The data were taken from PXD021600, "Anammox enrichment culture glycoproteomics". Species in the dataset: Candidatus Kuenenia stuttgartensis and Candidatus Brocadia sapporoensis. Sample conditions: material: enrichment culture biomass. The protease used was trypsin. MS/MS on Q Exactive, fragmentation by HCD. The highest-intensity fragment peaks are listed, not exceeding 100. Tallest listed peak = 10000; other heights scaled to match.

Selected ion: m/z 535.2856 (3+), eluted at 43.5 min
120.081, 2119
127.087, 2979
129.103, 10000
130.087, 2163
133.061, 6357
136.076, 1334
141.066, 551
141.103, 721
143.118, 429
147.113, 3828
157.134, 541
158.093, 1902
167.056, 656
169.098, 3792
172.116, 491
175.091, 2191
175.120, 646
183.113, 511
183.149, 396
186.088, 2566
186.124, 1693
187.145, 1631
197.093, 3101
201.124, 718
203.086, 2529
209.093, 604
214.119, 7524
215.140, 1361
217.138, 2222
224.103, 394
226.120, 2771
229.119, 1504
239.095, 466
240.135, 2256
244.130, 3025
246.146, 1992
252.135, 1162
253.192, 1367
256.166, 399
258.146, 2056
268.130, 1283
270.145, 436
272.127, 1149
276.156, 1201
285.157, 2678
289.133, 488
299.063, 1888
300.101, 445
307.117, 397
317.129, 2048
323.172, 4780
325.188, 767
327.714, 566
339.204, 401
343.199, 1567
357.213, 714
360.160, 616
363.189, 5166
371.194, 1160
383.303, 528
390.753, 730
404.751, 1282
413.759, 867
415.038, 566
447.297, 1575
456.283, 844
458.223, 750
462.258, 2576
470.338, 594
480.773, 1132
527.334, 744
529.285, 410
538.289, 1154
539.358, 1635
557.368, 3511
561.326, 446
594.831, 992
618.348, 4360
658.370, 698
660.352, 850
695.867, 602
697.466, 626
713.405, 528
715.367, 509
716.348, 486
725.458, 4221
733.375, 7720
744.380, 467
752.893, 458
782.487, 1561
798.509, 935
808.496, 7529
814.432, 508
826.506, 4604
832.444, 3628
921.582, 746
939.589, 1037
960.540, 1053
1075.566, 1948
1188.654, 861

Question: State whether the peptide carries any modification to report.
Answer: Yes, it is modified: deamidation on N9.

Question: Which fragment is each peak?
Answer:
* 147.113 = y1 +K
* 276.156 = y2 +E
* 363.189 = y3 +S
* 462.258 = y4 +V
* 561.326 = y5 +V
* 618.348 = y6 +G
* 733.375 = y7 +N(+0.98)
* 832.444 = y8 +V
* 960.540 = y9 +K
* 480.773 = y9²⁺
* 1075.566 = y10 +D
* 538.289 = y10²⁺
* 1188.654 = y11 +I
* 594.831 = y11²⁺
* 660.352 = y12²⁺ +M
* 695.867 = y13²⁺ +A
* 752.893 = y14²⁺ +N
* 214.119 = b2 +VN
* 285.157 = b3 +A
* 529.285 = b5 +MI
* 129.103 = y1-H2O
* 130.087 = y1-NH3
* 258.146 = y2-H2O
* 715.367 = y7-H2O
* 716.348 = y7-NH3
* 814.432 = y8-H2O
* 744.380 = y14-NH3²⁺
* 197.093 = b2-NH3
* 268.130 = b3-NH3
* 186.124 = a2
* 256.166 = internal GVV
* 272.127 = internal VN(+0.98)G
* 317.129 = internal NAM
* 343.199 = internal DKV
* 357.213 = internal IDK
* 360.160 = internal MID
* 371.194 = internal VN(+0.98)GV
* 456.283 = internal IDKV
* 458.223 = internal DKVN(+0.98)

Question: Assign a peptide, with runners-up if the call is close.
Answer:
- VNAMIDKVN(+0.98)GVVSEK [firm, 99%]